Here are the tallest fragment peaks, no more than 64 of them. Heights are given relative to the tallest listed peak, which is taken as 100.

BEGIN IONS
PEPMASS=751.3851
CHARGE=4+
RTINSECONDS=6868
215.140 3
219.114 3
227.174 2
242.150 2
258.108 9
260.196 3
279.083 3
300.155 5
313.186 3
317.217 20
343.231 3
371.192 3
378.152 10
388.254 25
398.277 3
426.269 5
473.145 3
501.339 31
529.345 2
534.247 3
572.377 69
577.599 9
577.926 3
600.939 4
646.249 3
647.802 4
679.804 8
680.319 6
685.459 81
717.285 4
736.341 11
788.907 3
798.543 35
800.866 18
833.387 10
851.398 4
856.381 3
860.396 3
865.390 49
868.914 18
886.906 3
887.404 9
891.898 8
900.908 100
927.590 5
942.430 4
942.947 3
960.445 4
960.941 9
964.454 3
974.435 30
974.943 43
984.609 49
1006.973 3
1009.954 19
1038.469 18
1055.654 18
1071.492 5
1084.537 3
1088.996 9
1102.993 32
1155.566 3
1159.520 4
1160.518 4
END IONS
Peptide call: MM[+15.9949]VMHAINREEIEEAFAGEIIALAGLK
How sure: 0.60
Alternatives: M[+15.9949]MVMHAINREEIEEAFAGEIIALAGLK, probability 0.40
Localization is not certain.
Measured neutral mass: 3001.511 Da
Matched peaks, assuming the first: 219.114 [internal AF], 227.174 [internal II], 242.150 [internal LAG], 258.108 [internal AGE], 260.196 [y2], 279.083 [b2], 300.155 [internal GEI], 313.186 [internal ALAG], 317.217 [y3], 343.231 [y7++], 371.192 [internal AGEI], 378.152 [b3], 388.254 [y4], 501.339 [y5], 534.247 [b13+++], 572.377 [y6], 600.939 [b15+++], 646.249 [b5], 679.804 [b11++], 685.459 [y7], 717.285 [b6], 736.341 [b12++], 798.543 [y8], 800.866 [b13++], 856.381 [b14-H2O++], 865.390 [b14++], 891.898 [b15-H2O++], 900.908 [b15++], 927.590 [y9], 974.435 [b16++], 974.943 [b16++ 13C], 984.609 [y10], 1009.954 [b17++], 1038.469 [b18++], 1055.654 [y11], 1102.993 [b19++], 1159.520 [b20++]

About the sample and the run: The biological source of the sample is Paracoccus denitrificans SD1. Sample details: material: cells. The protease used was trypsin. The fragmentation method was HCD, and the measurements were made on Orbitrap Exploris 480.